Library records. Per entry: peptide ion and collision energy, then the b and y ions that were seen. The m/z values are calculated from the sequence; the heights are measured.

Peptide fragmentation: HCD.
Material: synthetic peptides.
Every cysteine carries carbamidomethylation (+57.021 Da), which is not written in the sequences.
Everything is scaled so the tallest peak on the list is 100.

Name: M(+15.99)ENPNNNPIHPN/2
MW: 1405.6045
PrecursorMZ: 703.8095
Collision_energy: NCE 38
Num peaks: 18
133.061 6 y1
230.114 100 y2
277.085 69 b2
367.172 40 y3
391.128 47 b3
480.257 2 y4
488.181 2 b4
508.749 9 y9++
577.309 39 y5
602.224 1 b5
691.352 8 y6
716.267 2 b6
805.395 6 y7
830.310 3 b7
919.438 6 y8
1016.491 25 y9
1040.447 1 b9
1130.534 4 y10

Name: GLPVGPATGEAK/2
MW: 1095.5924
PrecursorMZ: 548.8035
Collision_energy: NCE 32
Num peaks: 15
147.113 31 y1
171.113 3 b2
218.150 14 y2
268.166 76 b3
347.193 3 y3
367.234 22 b4
404.214 8 y4
415.224 3 y9++
424.255 7 b5
505.262 11 y5
576.299 3 y6
673.352 37 y7
730.373 100 y8
829.441 42 y9
879.457 4 b10

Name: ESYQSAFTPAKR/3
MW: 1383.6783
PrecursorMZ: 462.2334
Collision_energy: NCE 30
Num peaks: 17
175.119 19 y1
217.082 2 b2
236.156 20 y4++
286.679 14 y5++
303.214 2 y2
360.214 8 y6++
374.251 7 y3
395.732 10 y7++
439.248 44 y8++
471.304 100 y4
503.277 10 y9++
508.204 2 b4
572.352 36 y5
584.809 2 y10++
719.420 31 y6
790.457 9 y7
877.489 20 y8

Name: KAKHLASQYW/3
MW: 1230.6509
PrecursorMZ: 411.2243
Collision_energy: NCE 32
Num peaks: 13
200.139 6 b2
205.097 100 y1
289.692 3 b5++
325.211 12 b6++
328.234 10 b3
368.160 10 y2
368.727 25 b7++
432.756 36 b8++
465.293 10 b4
514.288 6 b9++
578.377 16 b5
649.414 17 b6
864.505 18 b8

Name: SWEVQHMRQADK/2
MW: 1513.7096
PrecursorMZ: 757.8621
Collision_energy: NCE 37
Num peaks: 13
147.113 16 y1
262.140 9 y2
274.119 100 b2
403.161 53 b3
443.222 10 y7++
502.230 13 b4
617.337 16 y5
621.306 8 y10++
748.377 21 y6
885.436 57 y7
1013.495 35 y8
1112.563 22 y9
1241.606 25 y10

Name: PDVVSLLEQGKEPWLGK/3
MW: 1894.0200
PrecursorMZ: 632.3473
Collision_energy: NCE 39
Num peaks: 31
147.113 11 y1
159.113 1 y3++
204.134 38 y2
213.087 100 b2
312.155 50 b3
317.218 23 y3
411.224 10 b4
429.248 1 y7++
457.758 1 y8++
498.256 7 b5
503.298 6 y4
521.788 1 y9++
586.309 1 y10++
600.350 48 y5
611.340 4 b6
642.851 3 y11++
648.346 1 b12++
699.393 1 y12++
724.424 1 b7
729.393 6 y6
742.909 2 y13++
792.443 1 y14++
853.467 1 b8
857.488 3 y7
914.509 12 y8
1042.568 3 y9
1171.611 6 y10
1284.695 3 y11
1295.684 1 b12
1397.779 1 y12
1484.811 1 y13

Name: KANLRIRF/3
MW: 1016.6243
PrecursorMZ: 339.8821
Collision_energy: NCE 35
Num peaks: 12
166.086 3 y1
200.139 2 b2
292.187 1 b5++
296.190 1 y4++
314.182 1 b3
322.187 3 y2
348.729 1 b6++
352.732 3 y5++
409.753 10 y6++
435.271 9 y3
445.272 100 y7++
591.373 1 y4

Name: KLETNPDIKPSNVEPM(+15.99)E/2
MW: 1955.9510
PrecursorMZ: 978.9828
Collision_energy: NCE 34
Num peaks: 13
148.060 4 y1
242.186 3 b2
295.096 23 y2
371.229 7 b3
392.149 100 y3
472.277 4 b4
586.320 6 b5
783.412 4 b14++
798.399 16 b7
911.483 13 b8
918.387 6 y8
1039.578 9 b9
1046.482 3 y9